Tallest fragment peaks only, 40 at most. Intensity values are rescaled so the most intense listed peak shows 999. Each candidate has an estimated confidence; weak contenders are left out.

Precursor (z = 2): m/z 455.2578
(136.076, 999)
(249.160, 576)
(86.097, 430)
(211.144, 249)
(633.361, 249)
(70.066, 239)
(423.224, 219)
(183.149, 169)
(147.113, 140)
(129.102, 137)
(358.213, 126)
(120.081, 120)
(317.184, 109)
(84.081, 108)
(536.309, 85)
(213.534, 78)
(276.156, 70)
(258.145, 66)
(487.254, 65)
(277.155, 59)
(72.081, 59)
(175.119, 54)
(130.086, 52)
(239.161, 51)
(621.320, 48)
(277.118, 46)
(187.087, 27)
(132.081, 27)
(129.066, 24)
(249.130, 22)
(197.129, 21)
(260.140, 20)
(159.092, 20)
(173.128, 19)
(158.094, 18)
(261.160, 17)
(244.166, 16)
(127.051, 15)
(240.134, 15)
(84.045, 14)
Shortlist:
- YLPLFEK - 0.95
Modified residues: none; Intensity explained: 89%; Backbone bonds with an ion: 5 of 6; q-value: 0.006; Protein's organism: Dreissena polymorpha; Neutral mass: 908.501 Da; Order not shown by the fragments: Y1-L2
Peak assignments:
(136.076, 999) imm. Y
(249.160, 576) a2
(86.097, 430) imm. L/I
(211.144, 249) int LP
(633.361, 249) y5
(70.066, 239) imm. P
(423.224, 219) y3
(183.149, 169) int LP-CO
(147.113, 140) y1
(129.102, 137) y1-H2O
(358.213, 126) int PLF
(120.081, 120) imm. F
(317.184, 109) y5 2+
(84.081, 108) imm. K-NH3
(536.309, 85) y4
(213.534, 78) n/a
(276.156, 70) y2
(258.145, 66) y2-H2O
(487.254, 65) int PLFE
(277.155, 59) b2
(72.081, 59) n/a
(175.119, 54) n/a
(130.086, 52) y1-NH3
(239.161, 51) n/a
(621.320, 48) n/a
(277.118, 46) int FE
(187.087, 27) n/a
(132.081, 27) n/a
(129.066, 24) n/a
(249.130, 22) n/a
(197.129, 21) n/a
(260.140, 20) n/a
(159.092, 20) n/a
(173.128, 19) n/a
(158.094, 18) n/a
(261.160, 17) int LF
(244.166, 16) n/a
(127.051, 15) n/a
(240.134, 15) n/a
(84.045, 14) imm. E-H2O

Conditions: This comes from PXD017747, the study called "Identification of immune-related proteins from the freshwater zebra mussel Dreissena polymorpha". The sample was prepared from Dreissena polymorpha. Peptides were generated by digestion with trypsin. What were the spectra measured on? Q Exactive HF.